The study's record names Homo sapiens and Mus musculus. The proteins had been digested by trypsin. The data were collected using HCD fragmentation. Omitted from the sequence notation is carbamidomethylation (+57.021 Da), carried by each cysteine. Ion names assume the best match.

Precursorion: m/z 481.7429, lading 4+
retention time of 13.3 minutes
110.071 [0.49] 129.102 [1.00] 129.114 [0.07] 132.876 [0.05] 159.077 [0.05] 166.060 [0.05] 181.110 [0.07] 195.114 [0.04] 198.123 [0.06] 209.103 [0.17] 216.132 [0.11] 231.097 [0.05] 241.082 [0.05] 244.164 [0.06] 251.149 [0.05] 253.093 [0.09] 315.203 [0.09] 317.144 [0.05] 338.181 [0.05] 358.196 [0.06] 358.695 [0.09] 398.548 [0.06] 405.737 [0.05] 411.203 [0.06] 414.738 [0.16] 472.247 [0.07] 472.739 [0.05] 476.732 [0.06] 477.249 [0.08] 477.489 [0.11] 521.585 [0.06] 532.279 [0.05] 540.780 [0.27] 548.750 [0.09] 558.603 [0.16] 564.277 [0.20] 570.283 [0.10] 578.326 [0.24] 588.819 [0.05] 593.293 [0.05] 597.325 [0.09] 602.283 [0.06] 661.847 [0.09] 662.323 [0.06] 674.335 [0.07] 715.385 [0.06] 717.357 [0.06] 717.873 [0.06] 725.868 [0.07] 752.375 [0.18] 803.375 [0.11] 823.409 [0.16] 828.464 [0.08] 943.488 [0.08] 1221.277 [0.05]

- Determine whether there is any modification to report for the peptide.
  No modifications to list.

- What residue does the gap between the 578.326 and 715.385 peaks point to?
  A residue mass of 137.059, that of histidine (H), matches the observed gap of 137.059.

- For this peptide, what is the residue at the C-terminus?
  Lysine [K].

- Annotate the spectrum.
  imm(H) 110.071
y1-H2O 129.102
imm(R) 129.114
b2-H2O 198.123
b2 216.132
LH internal 251.149
HD internal 253.093
IHS internal 338.181
y6^2+ 358.196
y10^3+ 398.548
y7-H2O^2+ 405.737
y7^2+ 414.738
y8^2+ 472.247
p-H2O^4+ 477.249
p-NH3^4+ 477.489
y9^2+ 540.780
b9^2+ 548.750
b14^3+ 564.277
y14^3+ 570.283
y5 578.326
y10-NH3^2+ 588.819
b15^3+ 593.293
y10^2+ 597.325
b5 602.283
y11^2+ 661.847
y6 715.385
y12-NH3^2+ 717.357
y12^2+ 725.868
y7 828.464
y8 943.488

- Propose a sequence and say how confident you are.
  SKEEQELHDIHSTRSK (99%)

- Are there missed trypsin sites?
  2 found, after K2 and R14.

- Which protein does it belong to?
  Neuronal membrane glycoprotein M6-a (GPM6A, P51674, Homo sapiens), residues 256 to 271; the same sequence is also encoded elsewhere (other genes: 1).

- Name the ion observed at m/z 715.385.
  At m/z 715.385: y6, corresponding to the last 6 residues (HSTRSK), charge 1+.